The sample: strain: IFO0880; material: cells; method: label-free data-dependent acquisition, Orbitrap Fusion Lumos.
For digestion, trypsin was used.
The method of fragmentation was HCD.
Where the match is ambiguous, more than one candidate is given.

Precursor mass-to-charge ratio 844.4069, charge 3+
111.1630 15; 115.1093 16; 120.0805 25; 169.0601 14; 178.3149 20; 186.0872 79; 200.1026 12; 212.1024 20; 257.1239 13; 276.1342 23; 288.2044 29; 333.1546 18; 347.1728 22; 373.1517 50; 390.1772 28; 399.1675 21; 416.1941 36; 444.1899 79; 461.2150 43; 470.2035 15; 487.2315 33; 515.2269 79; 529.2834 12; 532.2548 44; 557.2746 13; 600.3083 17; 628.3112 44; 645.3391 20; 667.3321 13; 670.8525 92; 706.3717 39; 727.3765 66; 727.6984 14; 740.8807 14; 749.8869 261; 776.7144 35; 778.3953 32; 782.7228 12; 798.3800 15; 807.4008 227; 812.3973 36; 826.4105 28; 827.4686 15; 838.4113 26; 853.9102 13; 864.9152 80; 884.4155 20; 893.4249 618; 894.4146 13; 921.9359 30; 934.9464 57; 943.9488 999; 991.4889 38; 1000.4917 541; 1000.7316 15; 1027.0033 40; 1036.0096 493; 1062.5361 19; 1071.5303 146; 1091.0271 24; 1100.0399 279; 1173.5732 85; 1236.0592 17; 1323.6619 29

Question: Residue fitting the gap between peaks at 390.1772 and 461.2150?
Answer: The gap is 71.0378, which matches alanine (A), residue mass 71.0371.

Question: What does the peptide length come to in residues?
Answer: It contains 26 residues.

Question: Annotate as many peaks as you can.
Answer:
| m/z | ion |
|---|---|
| 727.3765 | y7 |
| 670.8525 | y13++ |
| 706.3717 | y14++ |
| 749.8869 | y15++ |
| 807.4008 | y16++ |
| 864.9152 | y17++ |
| 893.4249 | y18++ |
| 943.9488 | y19++ |
| 1000.4917 | y20++ |
| 1036.0096 | y21++ |
| 1071.5303 | y22++ |
| 1100.0399 | y23++ |
| 1173.5732 | y24++ |
| 782.7228 | y24+++ |
| 186.0872 | b2 |
| 333.1546 | b3 |
| 390.1772 | b4 |
| 461.2150 | b5 |
| 532.2548 | b6 |
| 645.3391 | b7 |
| 1323.6619 | y13-NH3 |
| 740.8807 | y15-H2O++ |
| 884.4155 | y18-H2O++ |
| 934.9464 | y19-H2O++ |
| 991.4889 | y20-H2O++ |
| 1027.0033 | y21-H2O++ |
| 1091.0271 | y23-H2O++ |
| 169.0601 | b2-NH3 |
| 373.1517 | b4-NH3 |
| 444.1899 | b5-NH3 |
| 515.2269 | b6-NH3 |
| 628.3112 | b7-NH3 |
| 894.4146 | b19-NH3++ |
| 838.4113 | prec-H2O+++ |
| 200.1026 | int. GAA |
| 276.1342 | int. FGA |
| 347.1728 | int. FGAA |
| 120.0805 | F immonium |

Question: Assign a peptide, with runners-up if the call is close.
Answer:
#1 ANFGAALTGDDSAPSTATRPPPSSSR - 99%